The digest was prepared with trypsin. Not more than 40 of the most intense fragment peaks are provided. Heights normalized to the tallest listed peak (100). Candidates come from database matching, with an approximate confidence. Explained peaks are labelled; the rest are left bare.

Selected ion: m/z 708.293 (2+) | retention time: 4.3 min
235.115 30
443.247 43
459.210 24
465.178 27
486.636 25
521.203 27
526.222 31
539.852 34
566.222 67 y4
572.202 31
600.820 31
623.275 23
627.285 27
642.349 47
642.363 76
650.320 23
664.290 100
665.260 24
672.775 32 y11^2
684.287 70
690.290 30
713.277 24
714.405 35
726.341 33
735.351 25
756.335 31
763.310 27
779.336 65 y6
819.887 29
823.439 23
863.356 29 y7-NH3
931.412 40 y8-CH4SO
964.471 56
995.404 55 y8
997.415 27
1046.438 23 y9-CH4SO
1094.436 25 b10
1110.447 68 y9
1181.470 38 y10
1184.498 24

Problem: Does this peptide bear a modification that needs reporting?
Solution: Yes, it bears oxidation on M11.

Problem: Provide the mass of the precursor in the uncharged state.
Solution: Neutral mass = 2 × (m/z − 1.00728) = 1414.571 Da.

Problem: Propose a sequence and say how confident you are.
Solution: AYADDTNVDEM(+15.99)R
Probability: 99%

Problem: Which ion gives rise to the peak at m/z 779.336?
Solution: For m/z 779.336, the assignment is y6: the last 6 residues (NVDEMR), charge 1+.

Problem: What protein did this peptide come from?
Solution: glutamate--tRNA ligase (PBK173_000423400, A0A0Z0A1H2), residues 366 to 377 (other genes whose proteins hold it: 5).